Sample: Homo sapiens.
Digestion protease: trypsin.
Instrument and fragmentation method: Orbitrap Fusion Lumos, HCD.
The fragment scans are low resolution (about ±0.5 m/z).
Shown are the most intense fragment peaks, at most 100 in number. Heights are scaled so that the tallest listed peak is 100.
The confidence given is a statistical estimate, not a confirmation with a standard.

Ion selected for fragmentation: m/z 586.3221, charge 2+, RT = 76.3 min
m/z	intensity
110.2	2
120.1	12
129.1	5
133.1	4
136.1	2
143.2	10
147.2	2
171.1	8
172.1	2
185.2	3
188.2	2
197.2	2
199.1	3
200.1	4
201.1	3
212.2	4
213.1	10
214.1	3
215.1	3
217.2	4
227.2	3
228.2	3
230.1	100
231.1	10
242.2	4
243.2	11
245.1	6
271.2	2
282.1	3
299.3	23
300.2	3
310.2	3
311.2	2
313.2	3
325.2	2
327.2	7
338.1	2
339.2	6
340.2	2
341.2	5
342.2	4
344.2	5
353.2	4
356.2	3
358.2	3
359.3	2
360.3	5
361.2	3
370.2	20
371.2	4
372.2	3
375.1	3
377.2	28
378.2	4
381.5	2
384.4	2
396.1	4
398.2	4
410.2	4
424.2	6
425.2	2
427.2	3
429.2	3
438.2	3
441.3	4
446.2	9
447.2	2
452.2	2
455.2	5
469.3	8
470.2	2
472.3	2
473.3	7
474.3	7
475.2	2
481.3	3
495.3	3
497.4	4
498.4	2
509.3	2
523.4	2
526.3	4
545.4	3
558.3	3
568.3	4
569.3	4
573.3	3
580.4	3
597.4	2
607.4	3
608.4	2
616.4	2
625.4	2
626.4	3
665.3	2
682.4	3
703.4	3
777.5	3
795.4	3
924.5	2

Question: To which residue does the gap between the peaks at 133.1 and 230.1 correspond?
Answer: The separation is 97.0, consistent with proline (P) at residue mass 97.1.

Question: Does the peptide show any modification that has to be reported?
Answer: No.

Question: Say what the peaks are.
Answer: 133.1 = y1 | 230.1 = y2 | 377.2 = y3 | 703.4 = y7 | 171.1 = b2 | 299.3 = b3 | 370.2 = b4 | 469.3 = b5 | 526.3 = b6 | 625.4 = b7 | 682.4 = b8 | 795.4 = b9 | 213.1 = y2-NH3 | 472.3 = y4-H2O | 473.3 = y4-NH3 | 282.1 = b3-NH3 | 353.2 = b4-NH3 | 452.2 = b5-NH3 | 509.3 = b6-NH3 | 607.4 = b7-H2O | 777.5 = b9-H2O | 924.5 = b10-H2O | 143.2 = a2 | 271.2 = a3 | 441.3 = a5 | 120.1 = Imm-F | 371.2 = b4 isotope | 378.2 = y3 isotope | 470.2 = b5 isotope

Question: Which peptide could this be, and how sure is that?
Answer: {"GLQAVGVGIFPN": "probable"}

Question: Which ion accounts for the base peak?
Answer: For m/z 230.1, the assignment is y2: the last 2 residues (PN), charge 1+.

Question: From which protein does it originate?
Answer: Histone-lysine N-methyltransferase SMYD1 (SMYD1, Q8NB12), residues 189 to 200.